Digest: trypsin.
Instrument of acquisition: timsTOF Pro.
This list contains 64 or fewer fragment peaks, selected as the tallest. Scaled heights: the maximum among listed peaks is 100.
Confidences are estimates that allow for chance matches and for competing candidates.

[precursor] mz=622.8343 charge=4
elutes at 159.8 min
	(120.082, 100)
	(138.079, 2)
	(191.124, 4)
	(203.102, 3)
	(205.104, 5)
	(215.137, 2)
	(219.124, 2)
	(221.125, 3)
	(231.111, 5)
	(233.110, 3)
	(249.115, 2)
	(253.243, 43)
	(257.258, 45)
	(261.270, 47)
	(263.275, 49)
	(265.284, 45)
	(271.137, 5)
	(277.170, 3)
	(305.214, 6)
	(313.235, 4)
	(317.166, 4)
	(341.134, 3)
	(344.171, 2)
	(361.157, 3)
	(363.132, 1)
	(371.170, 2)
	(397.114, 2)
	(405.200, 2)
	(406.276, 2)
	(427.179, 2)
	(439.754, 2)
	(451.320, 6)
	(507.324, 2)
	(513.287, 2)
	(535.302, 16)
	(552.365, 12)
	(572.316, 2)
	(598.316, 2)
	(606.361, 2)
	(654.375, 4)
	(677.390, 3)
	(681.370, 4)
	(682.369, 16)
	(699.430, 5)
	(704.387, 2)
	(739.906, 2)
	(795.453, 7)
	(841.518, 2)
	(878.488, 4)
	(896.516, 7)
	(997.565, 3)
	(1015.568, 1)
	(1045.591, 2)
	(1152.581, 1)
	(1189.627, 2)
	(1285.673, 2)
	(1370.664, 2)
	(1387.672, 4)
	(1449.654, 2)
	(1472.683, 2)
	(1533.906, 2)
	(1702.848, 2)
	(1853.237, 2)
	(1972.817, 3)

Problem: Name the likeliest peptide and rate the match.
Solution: (tmtpro)-TEFLTFM(ox)NTELAAFTK(tmtpro) - very strong

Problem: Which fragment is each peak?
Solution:
imm(F): 120.082
cleaved tag: 305.214
M(ox)NT internal: 363.132
y1: 451.320
b2: 535.302
y2: 552.365
a3: 654.375
b3: 682.369
y3: 699.430
b4: 795.453
y5: 841.518
b5-H2O: 878.488
b9-H2O: 1387.672